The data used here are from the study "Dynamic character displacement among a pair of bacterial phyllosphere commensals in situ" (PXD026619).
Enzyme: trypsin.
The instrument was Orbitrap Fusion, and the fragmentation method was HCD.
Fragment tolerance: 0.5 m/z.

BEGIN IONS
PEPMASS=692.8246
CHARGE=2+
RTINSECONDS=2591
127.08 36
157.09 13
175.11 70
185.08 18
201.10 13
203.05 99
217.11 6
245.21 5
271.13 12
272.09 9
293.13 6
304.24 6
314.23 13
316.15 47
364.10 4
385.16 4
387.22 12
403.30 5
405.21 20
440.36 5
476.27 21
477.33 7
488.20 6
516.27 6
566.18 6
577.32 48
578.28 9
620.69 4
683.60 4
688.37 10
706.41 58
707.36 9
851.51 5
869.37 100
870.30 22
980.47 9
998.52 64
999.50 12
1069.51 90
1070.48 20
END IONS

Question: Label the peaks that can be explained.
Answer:
y1-H2O: 157.09
y1 or a2: 175.11
b2-H2O: 185.08
b2: 203.05
y2: 304.24
b3: 316.15
b4: 387.22
y3: 405.21
y4: 476.27
y4 M+1: 477.33
a5: 488.20
b5: 516.27
y5: 577.32
y5 M+1: 578.28
y6-H2O: 688.37
y6: 706.41
y6 M+1: 707.36
y7-H2O: 851.51
y7: 869.37
y7 M+1: 870.30
b9: 980.47
y8: 998.52
y8 M+1: 999.50
y9: 1069.51
y9 M+1: 1070.48

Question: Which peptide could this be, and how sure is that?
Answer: AMIAEYETATER
ID confidence: 0.99
Alternatives: none in contention

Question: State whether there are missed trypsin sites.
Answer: No, none.